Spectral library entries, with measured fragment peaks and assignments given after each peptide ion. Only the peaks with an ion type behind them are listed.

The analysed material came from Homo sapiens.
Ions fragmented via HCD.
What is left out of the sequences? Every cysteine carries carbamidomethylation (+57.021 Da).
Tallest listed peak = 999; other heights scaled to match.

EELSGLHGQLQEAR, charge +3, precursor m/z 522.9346
101.071:83 imm Q
102.056:533 a1
110.072:780 imm H
175.119:245 y1
231.098:294 a2
241.082:337 b2-18
246.156:417 y2
259.090:150 b2
469.744:760 y8^2
503.257:208 y4
554.797:135 y10^2
589.311:190 y11-18^2
589.802:87 y11-17^2
598.312:678 y11^2
616.337:204 y5
654.857:302 y12^2
744.401:83 y6
801.420:999 y7
938.473:284 y8
Assignment confidence: 99%

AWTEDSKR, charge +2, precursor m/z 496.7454
159.092:63 imm W
175.120:129 y1
203.103:18 int. TE-28
216.135:14 int. SK
230.130:263 a2
231.098:16 int. TE
258.124:261 b2
303.215:32 y2
308.657:21 y5-18^2
359.180:90 y6-18^2
368.186:90 y6^2
373.220:15 y3-17
390.247:180 y3
452.221:20 y7-18^2
452.714:57 y7-17^2
461.226:77 y7^2
487.739:66 precursor-18^2
505.274:215 y4
616.307:31 y5-18
617.297:13 y5-17
634.317:288 y5
717.354:43 y6-18
718.345:38 y6-17
735.365:999 y6
921.445:20 y7
Assignment confidence: 99%